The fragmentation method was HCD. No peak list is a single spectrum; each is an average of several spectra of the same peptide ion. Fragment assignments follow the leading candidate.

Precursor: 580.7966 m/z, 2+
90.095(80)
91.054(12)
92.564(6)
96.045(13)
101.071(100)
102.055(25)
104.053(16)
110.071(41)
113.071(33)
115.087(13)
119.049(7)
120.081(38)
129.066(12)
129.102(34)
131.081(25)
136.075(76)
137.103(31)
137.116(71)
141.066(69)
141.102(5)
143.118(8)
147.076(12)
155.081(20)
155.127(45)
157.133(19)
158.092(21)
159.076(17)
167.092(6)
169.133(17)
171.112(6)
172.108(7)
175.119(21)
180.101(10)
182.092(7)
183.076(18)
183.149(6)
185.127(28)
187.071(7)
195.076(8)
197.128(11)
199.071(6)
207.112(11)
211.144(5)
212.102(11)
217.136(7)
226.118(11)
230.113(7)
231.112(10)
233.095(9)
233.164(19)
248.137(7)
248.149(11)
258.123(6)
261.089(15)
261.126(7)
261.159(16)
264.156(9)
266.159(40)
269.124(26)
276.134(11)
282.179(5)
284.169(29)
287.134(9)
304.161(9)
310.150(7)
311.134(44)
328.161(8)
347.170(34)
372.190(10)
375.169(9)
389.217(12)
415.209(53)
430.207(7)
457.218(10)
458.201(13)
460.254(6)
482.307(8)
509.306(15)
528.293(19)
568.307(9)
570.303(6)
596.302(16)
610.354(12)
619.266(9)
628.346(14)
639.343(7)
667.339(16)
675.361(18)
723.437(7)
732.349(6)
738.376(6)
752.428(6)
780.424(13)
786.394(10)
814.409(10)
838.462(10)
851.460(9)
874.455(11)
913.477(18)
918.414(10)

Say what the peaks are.
101.07 immonium Q
102.06 immonium E
104.05 immonium M
120.08 immonium F
131.08 a2
137.12 y1-H2O
141.07 b2-H2O
155.13 y1
159.08 b2
266.16 y2-H2O
269.12 b3-H2O
284.17 y2
287.13 b3
328.16 internal-QAQ
347.17 internal-AQF
389.22 internal-QFI
415.21 y3
460.25 internal-AQFI
528.29 y4
675.36 y5
786.39 y6-NH3
874.46 y7

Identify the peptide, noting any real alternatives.
  GTQAQFIMEK(+8), probability 0.99

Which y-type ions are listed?
y1, y2, y3, y4, y5 and y7.

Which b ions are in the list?
b2 and b3.

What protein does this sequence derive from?
Adenylate kinase (adk, P69441), residues 14 to 23.

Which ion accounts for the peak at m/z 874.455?
The identity of the m/z 874.455 peak is y7: the last 7 residues (AQFIMEK), charge 1+.